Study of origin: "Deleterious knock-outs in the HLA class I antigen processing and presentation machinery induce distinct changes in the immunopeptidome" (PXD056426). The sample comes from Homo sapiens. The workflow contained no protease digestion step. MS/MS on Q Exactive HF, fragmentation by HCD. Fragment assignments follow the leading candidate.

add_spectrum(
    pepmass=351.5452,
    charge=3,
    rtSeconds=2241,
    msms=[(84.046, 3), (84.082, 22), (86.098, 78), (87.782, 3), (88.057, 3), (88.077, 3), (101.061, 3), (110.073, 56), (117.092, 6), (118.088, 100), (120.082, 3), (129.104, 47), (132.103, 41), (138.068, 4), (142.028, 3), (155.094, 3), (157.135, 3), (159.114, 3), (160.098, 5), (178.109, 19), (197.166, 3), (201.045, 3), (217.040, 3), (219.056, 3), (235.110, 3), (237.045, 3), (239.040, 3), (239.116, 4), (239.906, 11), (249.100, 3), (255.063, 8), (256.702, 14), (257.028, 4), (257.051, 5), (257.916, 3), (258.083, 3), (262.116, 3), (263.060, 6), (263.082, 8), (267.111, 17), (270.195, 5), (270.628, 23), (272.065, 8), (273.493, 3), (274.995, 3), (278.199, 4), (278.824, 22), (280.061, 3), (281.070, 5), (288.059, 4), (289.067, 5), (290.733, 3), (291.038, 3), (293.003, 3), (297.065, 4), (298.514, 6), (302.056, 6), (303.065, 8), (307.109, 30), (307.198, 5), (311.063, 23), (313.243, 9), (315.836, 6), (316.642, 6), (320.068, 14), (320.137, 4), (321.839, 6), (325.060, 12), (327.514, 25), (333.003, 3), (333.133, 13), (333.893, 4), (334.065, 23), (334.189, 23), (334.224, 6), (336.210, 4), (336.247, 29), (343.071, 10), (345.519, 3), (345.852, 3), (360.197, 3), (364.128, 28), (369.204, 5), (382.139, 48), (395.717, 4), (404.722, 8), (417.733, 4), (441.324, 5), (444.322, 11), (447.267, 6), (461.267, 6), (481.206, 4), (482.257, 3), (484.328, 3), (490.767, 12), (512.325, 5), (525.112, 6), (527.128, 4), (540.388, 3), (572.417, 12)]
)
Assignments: immonium E-H2O = 84.05, immonium K-NH3 = 84.08, immonium L/I = 86.10, immonium H = 110.07, y1 = 132.10, a2 = 239.12, b2-H2O = 249.10, b2 = 267.11, y5-NH3 2+ = 278.20, y6 2+ = 336.25, b6-H2O 2+ = 360.20, b3-H2O = 364.13, b6 2+ = 369.20, b3 = 382.14, b7-H2O 2+ = 395.72, b7 2+ = 404.72, int(KKAL) = 441.32, y4 = 444.32, b8 2+ = 461.27, b4 = 481.21, y5 = 572.42
Best hit: HEDVKKALL
Probability correct: 99%
Theoretical neutral mass: 1051.6026 Da
Precursor error: +10.6 ppm
Intensity explained: 36%
Bonds covered: 7 of 8
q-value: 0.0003
Precursor neutral mass: 1051.614 Da
Order not fixed by the main ion series: H1-E2